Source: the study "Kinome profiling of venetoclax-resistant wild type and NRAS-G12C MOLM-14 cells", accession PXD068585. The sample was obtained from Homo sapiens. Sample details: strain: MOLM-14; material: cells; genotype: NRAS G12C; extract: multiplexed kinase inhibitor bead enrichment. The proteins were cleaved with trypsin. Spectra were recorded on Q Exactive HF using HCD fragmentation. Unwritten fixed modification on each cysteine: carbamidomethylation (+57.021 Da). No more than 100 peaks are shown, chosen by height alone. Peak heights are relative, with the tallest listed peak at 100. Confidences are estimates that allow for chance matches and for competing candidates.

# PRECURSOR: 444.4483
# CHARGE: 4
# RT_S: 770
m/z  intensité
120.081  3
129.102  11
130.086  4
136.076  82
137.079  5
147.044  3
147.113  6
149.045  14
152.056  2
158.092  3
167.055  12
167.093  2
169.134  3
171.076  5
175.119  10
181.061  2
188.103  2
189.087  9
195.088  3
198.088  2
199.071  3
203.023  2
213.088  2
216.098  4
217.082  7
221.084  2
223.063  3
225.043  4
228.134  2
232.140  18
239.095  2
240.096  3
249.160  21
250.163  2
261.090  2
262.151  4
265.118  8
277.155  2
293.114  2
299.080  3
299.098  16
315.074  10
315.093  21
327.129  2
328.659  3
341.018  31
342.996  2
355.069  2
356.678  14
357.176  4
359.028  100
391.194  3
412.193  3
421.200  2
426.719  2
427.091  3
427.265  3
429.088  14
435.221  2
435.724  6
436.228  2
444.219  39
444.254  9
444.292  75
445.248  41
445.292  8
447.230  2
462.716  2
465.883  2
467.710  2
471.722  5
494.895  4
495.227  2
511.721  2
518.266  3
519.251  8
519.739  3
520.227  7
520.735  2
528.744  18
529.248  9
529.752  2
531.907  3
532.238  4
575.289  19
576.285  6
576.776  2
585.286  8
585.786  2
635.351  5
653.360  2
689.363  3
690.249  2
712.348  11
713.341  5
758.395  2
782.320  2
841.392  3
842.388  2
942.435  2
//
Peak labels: 136.076: imm Y, 137.079: imm Y 13C, 158.092: y1-17, 175.119: y1, 228.134: int. GLG, 262.151: y2, 265.118: a2, 293.114: b2, 328.659: y5^2, 391.194: y3, 436.228: int. LGHQ, 465.883: y14^3, 494.895: y15^3, 495.227: y15^3 13C, 519.251: y4, 520.735: y10-17^2
Putative peptide: YESGSGHSSGLGHQESR
Certainty: 95%
Modifications: none
Formula: C71H107N25O29
Matched intensity: 17%
Bond coverage: 7 of 16
Organism: Homo sapiens
Residues the ladder does not order: Y1-E2, G4-G12